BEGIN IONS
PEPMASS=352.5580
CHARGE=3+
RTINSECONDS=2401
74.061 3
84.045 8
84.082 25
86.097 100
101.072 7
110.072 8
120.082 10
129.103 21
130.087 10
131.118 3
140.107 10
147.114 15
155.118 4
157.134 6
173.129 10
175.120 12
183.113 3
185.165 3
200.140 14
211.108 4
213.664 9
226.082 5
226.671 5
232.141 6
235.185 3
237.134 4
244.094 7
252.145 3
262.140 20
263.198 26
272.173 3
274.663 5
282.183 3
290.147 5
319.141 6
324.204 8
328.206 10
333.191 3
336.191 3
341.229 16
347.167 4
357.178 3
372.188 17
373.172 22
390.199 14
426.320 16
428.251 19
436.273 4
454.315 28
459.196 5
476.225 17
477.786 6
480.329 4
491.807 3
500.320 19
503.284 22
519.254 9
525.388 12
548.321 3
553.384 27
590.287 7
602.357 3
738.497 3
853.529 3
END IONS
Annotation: y1+ (147.11); y1++ (74.06); y2+ (262.14); y3+ (390.20); y4+ (503.28); y4++ (252.15); y5+ (602.36); y7++ (436.27); b2+ (341.23); b3+ (454.32); b4+ (553.38); y1-H2O+ (129.10); y1-NH3+ (130.09); y3-H2O+ (372.19); y3-NH3+ (373.17); y7-H2O+ (853.53); b2-NH3+ (324.20); a1+ (157.13); a3+ (426.32); a4+ (525.39); internal QD (244.09); internal IQD (357.18); imm(Q-NH3) (84.05); imm(K-NH3) (84.08); imm(L/I) (86.10); imm(Q) (101.07)
Assignment: K(prop)RLVIQDK
ID confidence: 80%
Other candidates: (prop)-KRLVIQDK, probability 10%
The peaks do not settle the modification site.
Organism: Homo sapiens

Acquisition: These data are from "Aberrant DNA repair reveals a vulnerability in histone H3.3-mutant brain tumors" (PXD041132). The sample under study is from Homo sapiens. Sample conditions: strain: U2OS; material: cells (histone gel bands from total extract). The peptides result from digestion with trypsin. The peptide ions were fragmented by HCD; the mass spectrometer was Q Exactive HF.